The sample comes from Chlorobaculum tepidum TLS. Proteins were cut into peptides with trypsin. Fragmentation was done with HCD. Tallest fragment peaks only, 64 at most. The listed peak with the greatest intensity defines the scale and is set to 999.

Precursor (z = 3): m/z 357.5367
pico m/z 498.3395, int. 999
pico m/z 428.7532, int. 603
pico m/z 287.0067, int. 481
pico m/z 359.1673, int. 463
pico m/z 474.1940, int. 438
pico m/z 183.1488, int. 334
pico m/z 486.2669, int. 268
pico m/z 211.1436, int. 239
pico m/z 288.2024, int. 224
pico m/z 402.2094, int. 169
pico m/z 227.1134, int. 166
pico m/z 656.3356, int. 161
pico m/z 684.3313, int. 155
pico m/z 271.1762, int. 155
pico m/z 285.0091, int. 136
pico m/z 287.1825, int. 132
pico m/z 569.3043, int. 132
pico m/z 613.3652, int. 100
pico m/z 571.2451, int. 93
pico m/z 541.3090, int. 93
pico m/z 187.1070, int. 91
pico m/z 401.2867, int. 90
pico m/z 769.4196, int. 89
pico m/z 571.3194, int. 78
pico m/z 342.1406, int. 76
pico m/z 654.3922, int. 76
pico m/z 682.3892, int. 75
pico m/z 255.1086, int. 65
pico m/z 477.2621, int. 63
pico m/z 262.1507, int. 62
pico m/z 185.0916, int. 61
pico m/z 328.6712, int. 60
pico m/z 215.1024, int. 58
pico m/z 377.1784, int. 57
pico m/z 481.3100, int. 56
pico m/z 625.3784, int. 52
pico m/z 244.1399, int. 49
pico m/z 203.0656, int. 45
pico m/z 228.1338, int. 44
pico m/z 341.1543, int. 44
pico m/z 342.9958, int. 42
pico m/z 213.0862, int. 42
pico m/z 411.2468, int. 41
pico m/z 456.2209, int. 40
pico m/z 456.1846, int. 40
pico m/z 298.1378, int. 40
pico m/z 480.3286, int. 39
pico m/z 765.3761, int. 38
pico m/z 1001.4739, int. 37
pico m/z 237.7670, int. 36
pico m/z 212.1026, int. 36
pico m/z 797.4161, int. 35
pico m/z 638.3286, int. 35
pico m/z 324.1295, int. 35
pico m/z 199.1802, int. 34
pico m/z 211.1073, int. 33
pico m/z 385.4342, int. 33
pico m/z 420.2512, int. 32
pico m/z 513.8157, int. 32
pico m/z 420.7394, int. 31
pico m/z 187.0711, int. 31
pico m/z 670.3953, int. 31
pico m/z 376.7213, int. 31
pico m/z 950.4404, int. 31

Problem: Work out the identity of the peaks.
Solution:
288.2024 → y_2 +LR
401.2867 → y_3 +L
498.3395 → y_4 +P
613.3652 → y_5 +D
428.7532 → y_7^2 +SR
486.2669 → y_8^2 +D
215.1024 → b_2 +VD
271.1762 → y_2-NH3
480.3286 → y_4-H2O
481.3100 → y_4-NH3
376.7213 → y_6-NH3^2
477.2621 → y_8-H2O^2
187.1070 → a_2
341.1543 → int. DSR-H2O
359.1673 → int. DSR
456.2209 → int. SRDP
474.1940 → int. DSRD

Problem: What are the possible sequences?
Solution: {"VDSRDPLLR": "high"}

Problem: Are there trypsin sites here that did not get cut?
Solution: 1, C-terminal to R4.